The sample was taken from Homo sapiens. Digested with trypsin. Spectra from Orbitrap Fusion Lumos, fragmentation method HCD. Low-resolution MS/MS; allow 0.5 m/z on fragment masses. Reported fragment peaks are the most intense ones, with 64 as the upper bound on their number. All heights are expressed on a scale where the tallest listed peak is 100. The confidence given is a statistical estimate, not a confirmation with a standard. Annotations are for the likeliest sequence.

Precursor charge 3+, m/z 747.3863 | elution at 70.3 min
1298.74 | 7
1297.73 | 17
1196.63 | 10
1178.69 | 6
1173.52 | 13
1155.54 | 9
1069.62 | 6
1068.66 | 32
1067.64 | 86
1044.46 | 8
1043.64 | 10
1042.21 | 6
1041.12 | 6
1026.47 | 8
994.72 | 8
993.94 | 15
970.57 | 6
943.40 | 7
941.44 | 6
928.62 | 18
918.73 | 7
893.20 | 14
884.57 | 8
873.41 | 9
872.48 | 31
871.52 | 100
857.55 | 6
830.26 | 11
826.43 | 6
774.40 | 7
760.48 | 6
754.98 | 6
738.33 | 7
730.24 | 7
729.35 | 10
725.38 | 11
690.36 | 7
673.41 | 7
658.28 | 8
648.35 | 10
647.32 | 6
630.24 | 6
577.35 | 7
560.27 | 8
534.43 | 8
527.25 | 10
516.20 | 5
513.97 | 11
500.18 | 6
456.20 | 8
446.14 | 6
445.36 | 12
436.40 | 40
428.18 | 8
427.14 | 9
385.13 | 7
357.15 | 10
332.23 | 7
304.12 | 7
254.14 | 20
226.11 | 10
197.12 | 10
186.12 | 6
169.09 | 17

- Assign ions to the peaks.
  y3 (332.23), y4 (445.36), y5 (560.27), y6 (673.41), y7 (774.40), y8 (871.52), y8^2+ (436.40), y9 (970.57), y10 (1067.64), y10^2+ (534.43), y11 (1196.63), y12 (1297.73), y16^2+ (857.55), y17^2+ (893.20), y18^2+ (928.62), y19^2+ (993.94), y20^2+ (1043.64), b3 (254.14), b4 (385.13), b5 (456.20), b6 (527.25), b7 (658.28), b9 (830.26), b10 (943.40), b12 (1173.52), y11-H2O (1178.69), b11-H2O (1026.47), b11-H2O^2+ (513.97), b12-H2O (1155.54), a3 (226.11), a4 (357.15), y8 isotope (872.48), y10 isotope (1068.66), y12 isotope (1298.74)

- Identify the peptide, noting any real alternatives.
    GPVMAAMGDLTEPVPTLDLGKK [very likely]

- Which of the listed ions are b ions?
  b3, b4, b5, b6, b7, b9, b10 and b12.